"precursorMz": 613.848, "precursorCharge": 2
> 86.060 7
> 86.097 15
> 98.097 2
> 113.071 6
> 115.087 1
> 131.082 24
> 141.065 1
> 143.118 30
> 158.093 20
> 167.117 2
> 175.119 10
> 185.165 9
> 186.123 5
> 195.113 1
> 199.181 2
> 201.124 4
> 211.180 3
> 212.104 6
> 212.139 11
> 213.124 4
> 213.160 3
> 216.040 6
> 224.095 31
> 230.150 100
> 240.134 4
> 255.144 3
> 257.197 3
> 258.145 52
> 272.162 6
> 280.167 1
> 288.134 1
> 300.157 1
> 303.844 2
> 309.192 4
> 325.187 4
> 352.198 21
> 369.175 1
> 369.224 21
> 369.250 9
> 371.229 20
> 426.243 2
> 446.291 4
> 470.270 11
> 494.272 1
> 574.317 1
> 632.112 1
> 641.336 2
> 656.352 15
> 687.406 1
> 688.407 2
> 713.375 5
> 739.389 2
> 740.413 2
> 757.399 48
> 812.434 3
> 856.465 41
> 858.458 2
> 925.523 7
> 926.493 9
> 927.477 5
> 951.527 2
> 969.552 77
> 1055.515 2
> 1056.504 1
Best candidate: [+57.0215]-TVLVTWTPPR [65%]; alternatively anything else [35%]
Measured neutral mass: 1225.681 Da
Fragment assignments:
> 86.060 7 ?
> 86.097 15 Imm-L/I
> 98.097 2 ?
> 113.071 6 ?
> 115.087 1 ?
> 131.082 24 a1
> 141.065 1 ?
> 143.118 30 ?
> 158.093 20 y1-NH3
> 167.117 2 int PP-CO
> 175.119 10 y1
> 185.165 9 int VL-CO
> 186.123 5 ?
> 195.113 1 int PP
> 199.181 2 ?
> 201.124 4 int VT
> 211.180 3 ?
> 212.104 6 ?
> 212.139 11 ?
> 213.124 4 ?
> 213.160 3 int VL
> 216.040 6 ?
> 224.095 31 ?
> 230.150 100 a2
> 240.134 4 b2-H2O
> 255.144 3 y2-NH3
> 257.197 3 ?
> 258.145 52 b2
> 272.162 6 ?
> 280.167 1 ?
> 288.134 1 int TW
> 300.157 1 ?
> 303.844 2 ?
> 309.192 4 ?
> 325.187 4 ?
> 352.198 21 y3-NH3
> 369.175 1 ?
> 369.224 21 y3
> 369.250 9 ?
> 371.229 20 b3
> 426.243 2 ?
> 446.291 4 ?
> 470.270 11 y4
> 494.272 1 ?
> 574.317 1 ?
> 632.112 1 ?
> 641.336 2 ?
> 656.352 15 y5
> 687.406 1 ?
> 688.407 2 ?
> 713.375 5 ?
> 739.389 2 y6-H2O
> 740.413 2 ?
> 757.399 48 y6
> 812.434 3 ?
> 856.465 41 y7
> 858.458 2 ?
> 925.523 7 ?
> 926.493 9 ?
> 927.477 5 ?
> 951.527 2 ?
> 969.552 77 y8
> 1055.515 2 ?
> 1056.504 1 ?

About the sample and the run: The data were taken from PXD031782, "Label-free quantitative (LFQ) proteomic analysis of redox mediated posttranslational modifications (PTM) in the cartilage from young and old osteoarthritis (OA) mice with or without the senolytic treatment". This sample is of Mus musculus origin. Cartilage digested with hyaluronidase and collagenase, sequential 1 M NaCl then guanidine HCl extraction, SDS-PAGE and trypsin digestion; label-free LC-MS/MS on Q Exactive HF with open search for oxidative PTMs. Sample details: strain: C57BL/6; material: knee joint cartilage; health: osteoarthritis (anterior cruciate ligament transection). Digestion of the proteins employed trypsin. The mass spectrometer was Q Exactive HF.